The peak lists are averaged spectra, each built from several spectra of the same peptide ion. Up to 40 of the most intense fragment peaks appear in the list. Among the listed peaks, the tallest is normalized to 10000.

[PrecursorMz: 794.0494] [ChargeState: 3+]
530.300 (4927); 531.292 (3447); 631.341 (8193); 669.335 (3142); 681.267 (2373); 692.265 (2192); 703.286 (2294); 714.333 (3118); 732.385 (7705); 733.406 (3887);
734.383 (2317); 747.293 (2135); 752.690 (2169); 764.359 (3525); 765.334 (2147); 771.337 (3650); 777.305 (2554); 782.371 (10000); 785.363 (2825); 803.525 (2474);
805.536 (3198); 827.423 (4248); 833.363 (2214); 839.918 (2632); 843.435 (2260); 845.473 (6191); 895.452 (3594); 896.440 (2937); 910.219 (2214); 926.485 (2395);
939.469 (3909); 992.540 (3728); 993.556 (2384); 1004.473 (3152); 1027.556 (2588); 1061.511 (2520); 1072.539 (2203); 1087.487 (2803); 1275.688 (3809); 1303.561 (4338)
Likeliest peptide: EMLEEAISEYTGTVITVSHDR (0.90)
Elemental formula: C101H162N26O38S | Residues the ladder does not order: E1-E4, E5-A6, I7-G12, T16-R21
Fragment ions: 703.286 b6, 714.333 y6, 827.423 y7, 926.485 y8, 939.469 y17^2, 1027.556 y9

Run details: The sample originates from Zea mays. The fragments were produced by CID.